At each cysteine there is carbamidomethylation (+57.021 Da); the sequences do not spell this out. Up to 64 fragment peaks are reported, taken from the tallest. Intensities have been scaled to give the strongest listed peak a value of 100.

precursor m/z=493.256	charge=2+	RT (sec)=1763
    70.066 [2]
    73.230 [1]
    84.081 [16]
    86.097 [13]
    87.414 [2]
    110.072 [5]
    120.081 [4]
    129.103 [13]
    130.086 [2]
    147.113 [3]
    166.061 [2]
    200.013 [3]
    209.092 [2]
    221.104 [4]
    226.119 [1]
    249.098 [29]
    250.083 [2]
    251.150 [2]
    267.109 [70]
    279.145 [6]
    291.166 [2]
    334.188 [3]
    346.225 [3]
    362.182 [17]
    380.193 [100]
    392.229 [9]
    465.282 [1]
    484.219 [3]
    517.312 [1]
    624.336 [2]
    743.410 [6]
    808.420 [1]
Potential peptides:
  ITM[Oxidation]GYLSGK, 0.90
Mods: oxidation on M3
Chemical formula: C43H72N10O14S
Monoisotopic mass: 984.4950 Da
Cleavages seen: 3 of 8
Protein: FTR1 family iron permease (FUT82_07540, A0A0B7H0Z9)
Residues whose order the peaks leave open: I1-M3, G4-L6, S7-G8
Fragment matches:
imm K-17	84.081
imm L/I	86.097
y1-18	129.103
y1-17	130.086
y1	147.113
y3	291.166
y6	624.336
y8-64	808.420

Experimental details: Sample conditions: organism: Treponema phagedenis; material: cell pellet. Proteolysis: trypsin. Instrument = Q Exactive.